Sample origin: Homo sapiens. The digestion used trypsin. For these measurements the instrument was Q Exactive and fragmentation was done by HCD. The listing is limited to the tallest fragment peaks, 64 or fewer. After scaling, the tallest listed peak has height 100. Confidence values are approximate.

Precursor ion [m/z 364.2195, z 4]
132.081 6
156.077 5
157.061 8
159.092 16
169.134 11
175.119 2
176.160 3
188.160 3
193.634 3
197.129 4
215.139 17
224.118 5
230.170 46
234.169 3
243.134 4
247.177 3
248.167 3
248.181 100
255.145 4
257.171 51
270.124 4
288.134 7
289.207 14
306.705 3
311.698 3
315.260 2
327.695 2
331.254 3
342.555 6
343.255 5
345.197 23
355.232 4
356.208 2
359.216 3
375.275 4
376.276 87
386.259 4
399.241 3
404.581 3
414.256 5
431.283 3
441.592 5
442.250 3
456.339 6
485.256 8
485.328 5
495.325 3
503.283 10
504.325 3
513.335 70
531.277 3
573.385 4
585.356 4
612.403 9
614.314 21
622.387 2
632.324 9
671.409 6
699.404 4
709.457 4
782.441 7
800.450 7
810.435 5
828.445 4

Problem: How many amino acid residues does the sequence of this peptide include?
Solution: It has 8 residues.

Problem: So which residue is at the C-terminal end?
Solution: Lysine, symbol K.

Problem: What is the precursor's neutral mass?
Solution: That works out to 1452.849 Da: (m/z − 1.00728) × 4.

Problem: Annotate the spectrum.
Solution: 376.276 = y1 +K(+229.16) | 513.335 = y2 +H | 257.171 = y2^2 | 612.403 = y3 +V | 306.705 = y3^2 | 709.457 = y4 +P | 355.232 = y4^2 | 343.255 = b1 +(+229.16)-L | 495.325 = y2-H2O | 315.260 = a1 | 159.092 = W immonium | 230.170 = intact tag

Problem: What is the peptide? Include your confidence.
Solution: (+229.16)-LEWSPVHK(+229.16)
Certainty: 98%